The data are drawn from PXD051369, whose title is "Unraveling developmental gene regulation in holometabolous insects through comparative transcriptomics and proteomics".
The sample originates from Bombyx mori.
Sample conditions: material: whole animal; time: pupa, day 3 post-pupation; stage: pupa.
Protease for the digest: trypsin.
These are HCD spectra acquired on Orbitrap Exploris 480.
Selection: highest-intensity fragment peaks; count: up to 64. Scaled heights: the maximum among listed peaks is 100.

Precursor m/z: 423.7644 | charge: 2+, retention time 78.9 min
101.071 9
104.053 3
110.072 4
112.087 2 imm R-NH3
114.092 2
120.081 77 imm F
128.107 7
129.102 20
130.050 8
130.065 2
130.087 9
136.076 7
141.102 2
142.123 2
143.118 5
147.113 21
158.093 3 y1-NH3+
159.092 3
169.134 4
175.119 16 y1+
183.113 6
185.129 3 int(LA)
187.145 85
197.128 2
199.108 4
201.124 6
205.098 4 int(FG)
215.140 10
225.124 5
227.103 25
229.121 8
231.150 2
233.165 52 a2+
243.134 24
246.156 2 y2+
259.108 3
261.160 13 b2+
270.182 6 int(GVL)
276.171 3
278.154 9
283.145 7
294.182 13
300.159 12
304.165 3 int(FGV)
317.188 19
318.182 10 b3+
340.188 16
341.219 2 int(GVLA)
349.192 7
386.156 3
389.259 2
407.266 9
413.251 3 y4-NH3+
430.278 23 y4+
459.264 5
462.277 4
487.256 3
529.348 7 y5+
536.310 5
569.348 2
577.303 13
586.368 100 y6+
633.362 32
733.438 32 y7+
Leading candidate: LFGVLAAR (prob. 99%)
Elemental formula: C40H67N11O9
Precursor error: +2.3 ppm
Share of listed intensity explained: 44%
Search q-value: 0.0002
Precursor neutral mass: 845.514 Da